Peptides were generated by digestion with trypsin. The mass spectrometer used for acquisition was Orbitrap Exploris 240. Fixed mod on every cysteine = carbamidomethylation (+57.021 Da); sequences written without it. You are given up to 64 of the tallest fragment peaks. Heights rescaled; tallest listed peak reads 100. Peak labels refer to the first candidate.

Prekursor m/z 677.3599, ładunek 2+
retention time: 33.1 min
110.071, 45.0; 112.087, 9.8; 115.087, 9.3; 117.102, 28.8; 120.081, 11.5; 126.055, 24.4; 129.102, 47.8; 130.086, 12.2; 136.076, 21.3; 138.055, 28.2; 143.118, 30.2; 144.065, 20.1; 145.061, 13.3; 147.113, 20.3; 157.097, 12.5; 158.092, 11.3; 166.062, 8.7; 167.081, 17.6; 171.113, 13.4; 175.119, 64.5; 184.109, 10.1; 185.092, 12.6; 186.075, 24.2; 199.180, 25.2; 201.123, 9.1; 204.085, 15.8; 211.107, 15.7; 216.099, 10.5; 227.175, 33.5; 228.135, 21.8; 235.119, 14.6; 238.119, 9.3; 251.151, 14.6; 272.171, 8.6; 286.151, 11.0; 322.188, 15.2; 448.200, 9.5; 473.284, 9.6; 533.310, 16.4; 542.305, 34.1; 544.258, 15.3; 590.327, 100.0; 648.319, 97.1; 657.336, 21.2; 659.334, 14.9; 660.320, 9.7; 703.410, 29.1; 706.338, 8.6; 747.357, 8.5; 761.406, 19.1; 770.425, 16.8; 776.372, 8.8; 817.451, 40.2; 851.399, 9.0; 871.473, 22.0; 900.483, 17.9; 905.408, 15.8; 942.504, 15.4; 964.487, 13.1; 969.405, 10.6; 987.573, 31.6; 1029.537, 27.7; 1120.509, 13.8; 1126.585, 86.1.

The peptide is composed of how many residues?
The peptide has 13 residues.

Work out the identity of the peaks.
175.12 is y1+ +R, 272.17 is y2+ +P, 542.31 is y5+ +AAQ, 657.34 is y6+ +D, 770.43 is y7+ +L, 871.47 is y8+ +T, 942.50 is y9+ +A, 1029.54 is y10+ +S, 1126.59 is y11+ +P, 228.14 is b2+ +VQ, 158.09 is y1-NH3+, 211.11 is b2-NH3+, 112.09 is Imm-R-NH3

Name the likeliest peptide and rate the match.
VQPSATLDAAQPR
Match confidence: 99%

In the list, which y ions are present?
y1, y2, y5, y6, y7, y8, y9, y10 and y11.

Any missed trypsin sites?
No missed cleavages.